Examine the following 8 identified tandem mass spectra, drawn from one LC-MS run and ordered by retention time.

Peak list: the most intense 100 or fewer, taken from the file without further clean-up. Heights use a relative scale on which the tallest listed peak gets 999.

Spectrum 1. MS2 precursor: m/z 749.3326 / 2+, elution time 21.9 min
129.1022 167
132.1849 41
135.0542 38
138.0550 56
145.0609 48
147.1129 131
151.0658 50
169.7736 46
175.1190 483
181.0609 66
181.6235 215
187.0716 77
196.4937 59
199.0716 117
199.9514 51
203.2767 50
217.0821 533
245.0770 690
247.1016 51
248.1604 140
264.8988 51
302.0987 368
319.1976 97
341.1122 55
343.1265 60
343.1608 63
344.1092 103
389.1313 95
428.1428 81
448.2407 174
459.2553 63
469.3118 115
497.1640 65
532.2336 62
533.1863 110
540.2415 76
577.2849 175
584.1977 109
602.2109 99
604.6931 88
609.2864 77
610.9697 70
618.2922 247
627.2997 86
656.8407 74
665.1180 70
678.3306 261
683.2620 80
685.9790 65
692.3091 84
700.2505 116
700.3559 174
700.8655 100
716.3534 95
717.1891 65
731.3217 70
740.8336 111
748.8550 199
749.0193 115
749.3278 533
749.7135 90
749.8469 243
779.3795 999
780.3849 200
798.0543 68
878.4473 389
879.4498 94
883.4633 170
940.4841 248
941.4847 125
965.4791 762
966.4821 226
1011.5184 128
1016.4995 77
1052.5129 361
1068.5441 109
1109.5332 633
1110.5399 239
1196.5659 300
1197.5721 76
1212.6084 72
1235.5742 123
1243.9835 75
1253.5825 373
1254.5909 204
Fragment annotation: y1 147.1129; y2 248.1604; y3 319.1976; y4 448.2407; y5 577.2849; y6 678.3306; y7 779.3795; y8 878.4473; y9 965.4791; y10 1052.5129; y11 1109.5332; y12 1196.5659; y13 1253.5825; y13²⁺ 627.2997; b2 245.0770; b3 302.0987; b4 389.1313; b6 533.1863; y1-H2O 129.1022; y13-H2O 1235.5742; y13-H2O²⁺ 618.2922; b5-H2O 428.1428; b7-H2O 602.2109; a2 217.0821; prec²⁺ 749.3278; internal GS 145.0609; y7 13C 780.3849; y8 13C 879.4498; y9 13C 966.4821; y11 13C 1110.5399; y12 13C 1197.5721; y13 13C 1254.5909
Peptide: DEGSGSSVTTEEATK
Estimated probability: 0.99
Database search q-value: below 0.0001
Looks chimeric with: GEVGSGAGPGAQAGPSAK (2+, m/z 749.37): b2 187.0716; b4 343.1608; y5 459.2553; y10 883.4633; y11 940.4841; y12 1011.5184; y13 1068.5441

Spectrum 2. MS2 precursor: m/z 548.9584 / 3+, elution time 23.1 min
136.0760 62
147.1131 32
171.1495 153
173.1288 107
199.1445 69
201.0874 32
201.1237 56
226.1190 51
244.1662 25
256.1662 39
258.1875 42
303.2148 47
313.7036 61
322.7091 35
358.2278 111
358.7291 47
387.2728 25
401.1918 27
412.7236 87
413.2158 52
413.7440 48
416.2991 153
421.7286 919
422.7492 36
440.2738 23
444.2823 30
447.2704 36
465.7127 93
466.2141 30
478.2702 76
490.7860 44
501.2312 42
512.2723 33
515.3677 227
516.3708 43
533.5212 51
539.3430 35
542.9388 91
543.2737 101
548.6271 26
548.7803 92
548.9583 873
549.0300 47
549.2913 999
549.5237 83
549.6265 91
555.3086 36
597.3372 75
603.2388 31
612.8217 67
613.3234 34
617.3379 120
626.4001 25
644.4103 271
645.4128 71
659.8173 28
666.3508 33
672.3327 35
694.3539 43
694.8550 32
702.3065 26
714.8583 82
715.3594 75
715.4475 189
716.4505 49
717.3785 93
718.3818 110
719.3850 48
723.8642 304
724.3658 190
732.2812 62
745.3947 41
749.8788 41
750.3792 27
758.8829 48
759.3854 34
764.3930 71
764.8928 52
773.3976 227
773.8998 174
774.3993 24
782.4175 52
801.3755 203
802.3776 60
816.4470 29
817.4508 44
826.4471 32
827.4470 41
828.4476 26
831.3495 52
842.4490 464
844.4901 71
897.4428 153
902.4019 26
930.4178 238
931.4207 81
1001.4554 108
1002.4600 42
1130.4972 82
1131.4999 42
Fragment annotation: y1 147.1131; y2 303.2148; y3 416.2991; y4 515.3677; y4²⁺ 258.1875; y5 644.4103; y5²⁺ 322.7091; y6 715.4475; y6²⁺ 358.2278; y7 844.4901; y7²⁺ 422.7492; y11²⁺ 666.3508; y12²⁺ 723.8642; y13²⁺ 773.3976; b2 199.1445; b6 672.3327; b7 801.3755; b7²⁺ 401.1918; b8 930.4178; b8²⁺ 465.7127; b9 1001.4554; b9²⁺ 501.2312; b10 1130.4972; b13²⁺ 749.8788; y5-H2O 626.4001; y5-H2O²⁺ 313.7036; y7-H2O²⁺ 413.7440; y8-H2O²⁺ 478.2702; y12-H2O²⁺ 714.8583; y13-H2O²⁺ 764.3930; a2 171.1495; prec³⁺ 548.9583; internal EA 201.0874; y6²⁺ 13C 358.7291; b8²⁺ 13C 466.2141; y4 13C 516.3708; prec³⁺ 13C 549.2913; prec³⁺ 13C2 549.6265; y5 13C 645.4128; y12-H2O²⁺ 13C 715.3594; y6 13C 716.4505; y12²⁺ 13C 724.3658; b13²⁺ 13C 750.3792; y13-H2O²⁺ 13C 764.8928; y13²⁺ 13C 773.8998; y13²⁺ 13C2 774.3993; b7 13C 802.3776; b8 13C 931.4207; b9 13C 1002.4600; b10 13C 1131.4999
Peptide: VVDRDSEEAEVIRK
Estimated probability: 0.99
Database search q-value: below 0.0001

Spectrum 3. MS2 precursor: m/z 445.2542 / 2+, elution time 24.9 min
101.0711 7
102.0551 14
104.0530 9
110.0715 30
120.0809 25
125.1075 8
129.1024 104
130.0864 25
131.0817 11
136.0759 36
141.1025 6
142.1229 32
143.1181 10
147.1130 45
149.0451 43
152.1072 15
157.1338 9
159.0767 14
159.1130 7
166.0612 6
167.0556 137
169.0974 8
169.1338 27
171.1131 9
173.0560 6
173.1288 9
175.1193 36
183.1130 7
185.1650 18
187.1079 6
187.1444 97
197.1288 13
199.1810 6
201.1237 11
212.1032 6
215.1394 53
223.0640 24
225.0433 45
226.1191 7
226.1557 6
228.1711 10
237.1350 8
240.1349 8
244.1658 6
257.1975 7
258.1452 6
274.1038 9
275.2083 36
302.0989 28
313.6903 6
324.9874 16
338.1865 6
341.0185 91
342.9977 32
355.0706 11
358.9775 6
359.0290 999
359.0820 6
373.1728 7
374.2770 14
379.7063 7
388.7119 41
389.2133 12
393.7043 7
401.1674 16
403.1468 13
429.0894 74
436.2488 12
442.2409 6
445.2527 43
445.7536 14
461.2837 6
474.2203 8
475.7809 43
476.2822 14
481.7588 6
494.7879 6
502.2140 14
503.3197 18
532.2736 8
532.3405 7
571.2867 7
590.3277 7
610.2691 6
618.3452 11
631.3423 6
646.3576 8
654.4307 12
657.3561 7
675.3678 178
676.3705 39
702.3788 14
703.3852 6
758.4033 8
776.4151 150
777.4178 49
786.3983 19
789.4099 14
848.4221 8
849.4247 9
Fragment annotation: y1 147.1130; y2 275.2083; y3 374.2770; y4 503.3197; b2 258.1452; y1-H2O 129.1024; y1-NH3 130.0864; y2-H2O 257.1975; b2-H2O 240.1349; prec-H2O²⁺ 436.2488; prec²⁺ 445.2527; Imm-E 102.0551; prec²⁺ 13C 445.7536
Peptide: KEEEVKK
Estimated probability: 0.85
Alternative assignments: another sequence or form, 0.15
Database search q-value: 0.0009

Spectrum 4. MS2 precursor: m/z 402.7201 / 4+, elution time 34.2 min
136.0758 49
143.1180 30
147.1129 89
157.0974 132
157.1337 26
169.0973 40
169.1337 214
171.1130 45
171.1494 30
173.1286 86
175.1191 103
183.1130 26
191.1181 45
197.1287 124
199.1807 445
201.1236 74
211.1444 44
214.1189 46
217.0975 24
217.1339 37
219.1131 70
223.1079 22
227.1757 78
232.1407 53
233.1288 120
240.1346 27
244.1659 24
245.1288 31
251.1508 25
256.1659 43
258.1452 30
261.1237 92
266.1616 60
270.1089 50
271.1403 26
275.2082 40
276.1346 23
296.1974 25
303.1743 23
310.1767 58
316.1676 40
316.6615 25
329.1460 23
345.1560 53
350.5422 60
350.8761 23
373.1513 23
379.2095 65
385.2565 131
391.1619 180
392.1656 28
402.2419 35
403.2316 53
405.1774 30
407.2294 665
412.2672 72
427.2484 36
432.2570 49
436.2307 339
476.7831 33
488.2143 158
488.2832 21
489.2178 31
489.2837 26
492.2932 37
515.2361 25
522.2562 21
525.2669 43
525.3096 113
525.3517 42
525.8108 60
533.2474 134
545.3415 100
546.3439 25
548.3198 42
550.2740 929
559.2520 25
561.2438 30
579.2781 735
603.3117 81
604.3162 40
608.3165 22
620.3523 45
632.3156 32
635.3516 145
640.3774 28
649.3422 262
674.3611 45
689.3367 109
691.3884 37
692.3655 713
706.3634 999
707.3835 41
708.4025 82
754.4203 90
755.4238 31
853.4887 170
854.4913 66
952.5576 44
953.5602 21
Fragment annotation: y1 147.1129; y2 275.2082; y3 412.2672; y4 525.3517; y5 640.3774; y6 754.4203; y7 853.4887; y7²⁺ 427.2484; y8 952.5576; y8²⁺ 476.7831; y9²⁺ 525.3096; y9³⁺ 350.5422; b2 219.1131; b3 276.1346; b4 391.1619; b5 488.2143; b6 559.2520; b4-H2O 373.1513; a2 191.1181; y9³⁺ 13C 350.8761; b4 13C 392.1656; b5 13C 489.2178; y9²⁺ 13C 525.8108; y6 13C 755.4238; y7 13C 854.4913; y8 13C 953.5602
Peptide: FAGDPAPVVNDIHKK
Estimated probability: 0.90
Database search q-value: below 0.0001
Looks chimeric with: VGVNGFGR (2+, m/z 403.22): b2 157.0974; y1 175.1191; y2 232.1407; b3 256.1659; y3 379.2095; y4 436.2307; y5 550.2740; y6 649.3422; y7 706.3634

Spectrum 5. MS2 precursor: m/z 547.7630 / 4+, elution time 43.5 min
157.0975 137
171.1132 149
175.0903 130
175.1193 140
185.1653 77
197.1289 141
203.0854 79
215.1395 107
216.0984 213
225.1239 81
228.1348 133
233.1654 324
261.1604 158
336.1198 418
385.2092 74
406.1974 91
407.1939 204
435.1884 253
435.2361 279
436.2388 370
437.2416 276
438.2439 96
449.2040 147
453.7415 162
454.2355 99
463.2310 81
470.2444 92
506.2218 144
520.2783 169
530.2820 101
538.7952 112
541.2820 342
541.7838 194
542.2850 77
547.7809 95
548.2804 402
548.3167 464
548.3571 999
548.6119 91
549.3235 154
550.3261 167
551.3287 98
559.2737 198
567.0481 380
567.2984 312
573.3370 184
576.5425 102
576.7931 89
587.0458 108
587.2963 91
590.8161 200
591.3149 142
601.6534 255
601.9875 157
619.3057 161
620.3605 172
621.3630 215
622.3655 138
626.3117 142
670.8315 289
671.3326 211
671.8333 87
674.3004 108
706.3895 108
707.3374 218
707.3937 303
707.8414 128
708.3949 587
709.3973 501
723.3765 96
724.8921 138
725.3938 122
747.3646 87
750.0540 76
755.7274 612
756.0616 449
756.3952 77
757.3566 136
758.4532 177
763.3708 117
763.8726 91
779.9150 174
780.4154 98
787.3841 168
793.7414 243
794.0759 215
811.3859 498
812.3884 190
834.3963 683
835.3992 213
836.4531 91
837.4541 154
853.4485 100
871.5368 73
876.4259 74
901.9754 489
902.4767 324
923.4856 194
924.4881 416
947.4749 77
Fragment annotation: y1 175.1193; y6 811.3859; y6²⁺ 406.1974; y7²⁺ 470.2444; y9²⁺ 541.2820; y10²⁺ 590.8161; y11²⁺ 670.8315; y13²⁺ 763.3708; b2-H2O 225.1239; a2 215.1395; y9²⁺ 13C 541.7838; y9²⁺ 13C2 542.2850; y10²⁺ 13C 591.3149; y11²⁺ 13C 671.3326; y11²⁺ 13C2 671.8333; y13²⁺ 13C 763.8726; y6 13C 812.3884
Peptide: ELEQYGQC[+57.0215]VAAKPESWHR
Estimated probability: 0.90
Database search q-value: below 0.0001
Looks chimeric with: GVAMNPVEHPFGGGNHQHIGKPSTIR (5+, m/z 548.28): b2 157.0975; b3 228.1348; y5 573.3370; y7 758.4532; y8 871.5368

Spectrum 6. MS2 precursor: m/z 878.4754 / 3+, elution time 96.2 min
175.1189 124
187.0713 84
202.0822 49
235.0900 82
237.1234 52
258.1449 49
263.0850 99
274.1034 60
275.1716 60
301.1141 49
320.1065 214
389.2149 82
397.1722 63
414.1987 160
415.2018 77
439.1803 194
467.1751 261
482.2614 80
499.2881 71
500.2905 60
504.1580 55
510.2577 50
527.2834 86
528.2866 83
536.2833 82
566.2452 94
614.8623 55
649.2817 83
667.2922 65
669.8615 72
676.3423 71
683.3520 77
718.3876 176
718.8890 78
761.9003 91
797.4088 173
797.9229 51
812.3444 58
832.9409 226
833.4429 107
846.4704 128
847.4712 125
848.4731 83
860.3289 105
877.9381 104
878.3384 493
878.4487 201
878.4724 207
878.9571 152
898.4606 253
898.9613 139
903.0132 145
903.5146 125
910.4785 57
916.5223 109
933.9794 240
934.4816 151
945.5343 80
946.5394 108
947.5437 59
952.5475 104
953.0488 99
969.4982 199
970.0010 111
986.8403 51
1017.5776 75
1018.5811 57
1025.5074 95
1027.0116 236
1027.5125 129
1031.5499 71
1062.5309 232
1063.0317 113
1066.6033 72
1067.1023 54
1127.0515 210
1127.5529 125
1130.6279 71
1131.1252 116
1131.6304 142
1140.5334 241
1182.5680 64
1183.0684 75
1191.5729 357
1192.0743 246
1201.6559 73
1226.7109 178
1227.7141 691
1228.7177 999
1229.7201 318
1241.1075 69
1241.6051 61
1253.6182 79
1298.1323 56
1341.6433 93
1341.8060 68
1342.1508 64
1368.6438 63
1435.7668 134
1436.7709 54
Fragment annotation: y15²⁺ 846.4704; y16²⁺ 903.0132; y17²⁺ 952.5475; y19²⁺ 1066.6033; y20²⁺ 1131.1252; b3 274.1034; prec³⁺ 878.4724; y16²⁺ 13C 903.5146; y17²⁺ 13C 953.0488; y19²⁺ 13C 1067.1023; y20²⁺ 13C 1131.6304
Peptide: GSEVEDLVLLDEESRPLNLPPALK
Estimated probability: 0.90
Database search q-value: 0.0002
Looks chimeric with: DASDDLDDLNFFNQK (2+, m/z 878.89): b2 187.0713; y2 275.1716; y3 389.2149; b5 504.1580; y4 536.2833; y5 683.3520; y7 910.4785; y8 1025.5074; y9 1140.5334; y10 1253.6182; y11 1368.6438

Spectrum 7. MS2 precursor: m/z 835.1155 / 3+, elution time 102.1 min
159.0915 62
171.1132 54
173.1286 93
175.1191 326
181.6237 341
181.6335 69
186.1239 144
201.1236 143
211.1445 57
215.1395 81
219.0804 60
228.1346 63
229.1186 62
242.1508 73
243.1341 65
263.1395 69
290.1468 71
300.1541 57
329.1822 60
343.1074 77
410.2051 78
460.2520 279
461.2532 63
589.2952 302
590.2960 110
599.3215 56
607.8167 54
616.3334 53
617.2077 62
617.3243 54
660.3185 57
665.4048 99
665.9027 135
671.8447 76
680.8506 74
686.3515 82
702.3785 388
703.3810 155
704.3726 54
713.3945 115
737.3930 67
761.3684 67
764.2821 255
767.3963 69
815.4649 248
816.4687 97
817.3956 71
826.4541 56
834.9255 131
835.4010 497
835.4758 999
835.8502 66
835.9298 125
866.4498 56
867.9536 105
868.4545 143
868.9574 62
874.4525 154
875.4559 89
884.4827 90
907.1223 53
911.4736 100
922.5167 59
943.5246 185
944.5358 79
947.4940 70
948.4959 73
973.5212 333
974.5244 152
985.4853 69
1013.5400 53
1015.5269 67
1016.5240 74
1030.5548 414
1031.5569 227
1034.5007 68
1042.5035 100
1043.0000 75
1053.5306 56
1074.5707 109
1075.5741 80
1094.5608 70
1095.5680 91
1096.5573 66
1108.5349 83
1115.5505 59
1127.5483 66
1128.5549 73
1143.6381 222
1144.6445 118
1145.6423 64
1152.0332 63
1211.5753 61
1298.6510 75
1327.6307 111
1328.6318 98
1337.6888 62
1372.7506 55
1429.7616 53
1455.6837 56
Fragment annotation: y1 175.1191; y2 290.1468; y4 460.2520; y5 589.2952; y6 702.3785; y7 815.4649; y8 943.5246; y9 1030.5548; y10 1143.6381; y12 1372.7506; y13 1429.7616; y17²⁺ 922.5167; b6 660.3185; b7 761.3684; b8 874.4525; b9 973.5212; b10 1074.5707; b13²⁺ 680.8506; b14²⁺ 737.3930; b12-H2O²⁺ 607.8167; b13-H2O²⁺ 671.8447; internal GL 171.1132; internal VT-CO 173.1286; internal VT 201.1236; internal TL 215.1395; internal LD 229.1186; internal QL 242.1508; internal IEG 300.1541; internal QLS 329.1822; y4 13C 461.2532; y5 13C 590.2960; y6 13C 703.3810; y7 13C 816.4687; b8 13C 875.4559; y8 13C 944.5358; b9 13C 974.5244; y9 13C 1031.5569; b10 13C 1075.5741; y10 13C 1144.6445; y10 13C2 1145.6423
Peptide: KSDVTETLVTGTQLSQLIEGLDR
Estimated probability: 0.99
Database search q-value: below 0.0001
Looks chimeric with: EIQGFFSFPVDNLR (2+, m/z 834.93): b2 243.1341; y6 713.3945; y8 947.4940; y9 1094.5608; y11 1298.6510

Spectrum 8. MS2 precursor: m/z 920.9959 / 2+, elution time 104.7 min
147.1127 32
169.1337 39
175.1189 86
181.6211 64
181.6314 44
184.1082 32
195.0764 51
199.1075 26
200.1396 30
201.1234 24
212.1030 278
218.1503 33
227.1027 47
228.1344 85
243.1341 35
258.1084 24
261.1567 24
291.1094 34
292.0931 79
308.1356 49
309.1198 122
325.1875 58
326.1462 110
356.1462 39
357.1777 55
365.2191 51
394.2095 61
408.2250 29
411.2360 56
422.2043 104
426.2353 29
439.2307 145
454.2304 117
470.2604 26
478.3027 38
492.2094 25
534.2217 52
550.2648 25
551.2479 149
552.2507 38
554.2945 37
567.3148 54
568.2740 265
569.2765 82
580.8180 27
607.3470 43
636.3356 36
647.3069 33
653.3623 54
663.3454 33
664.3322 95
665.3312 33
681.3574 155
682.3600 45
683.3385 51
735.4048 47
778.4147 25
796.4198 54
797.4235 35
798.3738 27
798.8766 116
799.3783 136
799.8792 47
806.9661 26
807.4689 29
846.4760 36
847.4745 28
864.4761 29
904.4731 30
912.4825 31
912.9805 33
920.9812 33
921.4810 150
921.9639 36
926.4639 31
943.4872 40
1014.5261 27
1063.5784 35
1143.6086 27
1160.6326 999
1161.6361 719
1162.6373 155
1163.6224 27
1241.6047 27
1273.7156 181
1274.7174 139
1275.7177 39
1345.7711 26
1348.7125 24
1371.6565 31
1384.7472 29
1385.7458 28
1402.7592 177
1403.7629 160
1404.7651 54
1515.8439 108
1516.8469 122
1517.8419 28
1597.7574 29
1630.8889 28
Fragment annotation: y1 147.1127; y2 218.1503; y3 365.2191; y4 478.3027; y5 607.3470; y6 735.4048; y9 1063.5784; y10 1160.6326; y10²⁺ 580.8180; y11 1273.7156; y12 1402.7592; y13 1515.8439; b2 212.1030; b3 326.1462; b4 439.2307; b5 568.2740; b6 681.3574; b7 778.4147; y2-H2O 200.1396; y2-NH3 201.1234; y10-NH3 1143.6086; y12-H2O 1384.7472; b2-NH3 195.0764; b3-H2O 308.1356; b3-NH3 309.1198; b4-NH3 422.2043; b5-H2O 550.2648; b5-NH3 551.2479; b6-H2O 663.3454; b6-NH3 664.3322; a2 184.1082; a4 411.2360; a6 653.3623; prec-NH3²⁺ 912.4825; internal NL 228.1344; internal LE 243.1341; internal QE 258.1084; internal PNL 325.1875; internal NLE 357.1777; internal IPNT 426.2353; internal PNLE 454.2304; internal NLEI 470.2604; internal PNTLQ 554.2945; internal PNLEI 567.3148; internal PNTLQE 683.3385; b5-NH3 13C 552.2507; b5 13C 569.2765; b6-NH3 13C 665.3312; b6 13C 682.3600; prec-NH3²⁺ 13C 912.9805; y10 13C 1161.6361; y10 13C2 1162.6373; y11 13C 1274.7174; y11 13C2 1275.7177; y12-H2O 13C 1385.7458; y12 13C 1403.7629; y12 13C2 1404.7651; y13 13C 1516.8469; y13 13C2 1517.8419
Peptide: NPNLEIPNTLQELFAK
Estimated probability: 0.99
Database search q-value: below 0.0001

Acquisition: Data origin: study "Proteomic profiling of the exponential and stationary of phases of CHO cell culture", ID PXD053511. This one is from Cricetulus griseus. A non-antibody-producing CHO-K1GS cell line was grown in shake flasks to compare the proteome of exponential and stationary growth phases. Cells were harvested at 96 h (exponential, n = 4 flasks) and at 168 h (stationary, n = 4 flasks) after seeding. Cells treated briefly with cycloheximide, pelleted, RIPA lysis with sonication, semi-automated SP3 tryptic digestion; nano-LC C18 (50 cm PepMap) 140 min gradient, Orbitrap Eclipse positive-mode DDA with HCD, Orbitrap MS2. For digestion, trypsin was used. Run on Orbitrap Eclipse, fragmented with HCD.